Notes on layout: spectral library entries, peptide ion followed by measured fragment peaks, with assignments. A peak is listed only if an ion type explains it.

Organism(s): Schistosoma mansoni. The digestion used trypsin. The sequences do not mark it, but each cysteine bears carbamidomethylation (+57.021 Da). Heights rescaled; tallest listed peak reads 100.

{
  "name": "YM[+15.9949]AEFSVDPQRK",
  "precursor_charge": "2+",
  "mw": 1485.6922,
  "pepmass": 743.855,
  "mass": [1176.599, 1159.567, 1105.562, 976.516, 829.452, 643.352, 528.324, 511.299, 511.184, 510.317, 449.203, 447.187, 382.217, 382.143, 348.121, 318.145, 311.105, 303.214, 247.107, 226.118, 219.080, 201.086, 191.084, 147.113, 136.076, 130.086, 129.102, 120.081, 112.087],
  "height": [29, 2, 10, 25, 14, 6, 100, 10, 3, 2, 2, 4, 4, 9, 4, 6, 23, 2, 13, 4, 6, 4, 2, 5, 35, 3, 11, 7, 2],
  "ann": ["y10", "y10-NH3", "y9", "y8", "y7", "y5", "y4", "y4-NH3", "b4", "y4-H2O", "internal FSVD", "b4-CH4SO", "internal PQR", "b3", "internal M[+15.9949]AE", "b3-CH4SO", "b2", "y2", "b2-CH4SO", "internal PQ", "internal M[+15.9949]A", "internal AE", "internal M[+15.9949]A-CO", "y1", "immonium Y", "y1-NH3", "y1-H2O", "immonium F", "immonium R-NH3"]
}
How sure: high, 99%